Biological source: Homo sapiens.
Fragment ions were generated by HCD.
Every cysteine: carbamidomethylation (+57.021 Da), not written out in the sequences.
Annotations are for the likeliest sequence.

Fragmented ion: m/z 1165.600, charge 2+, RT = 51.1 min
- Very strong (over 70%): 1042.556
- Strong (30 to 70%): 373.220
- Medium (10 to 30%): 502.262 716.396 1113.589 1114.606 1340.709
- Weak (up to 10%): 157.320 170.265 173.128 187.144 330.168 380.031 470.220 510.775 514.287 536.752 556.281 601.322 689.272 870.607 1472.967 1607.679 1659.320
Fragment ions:
373.220,y3 +PTR
502.262,y4 +E
716.396,y6 +TL
1042.556,y9 +PTQ
1113.589,y10 +A
1340.709,y13 +GGL
330.168,b3 +SIE
601.322,b6 +LSA
173.128,a2
Interpretation: SIELSALEM(+15.99)GGLAPTQTLEPTR
P(correct): 0.90
Competing matches: none
Modifications: oxidation on M9 | Elemental formula: C99H168N26O36S | Monoisotopic mass: 2329.1835 Da | Share of listed intensity explained: 70% | Backbone bonds with an ion: 8 of 21 | From protein: Glutamate receptor ionotropic, delta-1 (GRID1, Q9ULK0) | Neutral mass: 2329.185 Da | Residues whose order the peaks leave open: S1-E3, L4-A6, L7-M9, G10-L12, P14-Q16, T17-L18, P20-R22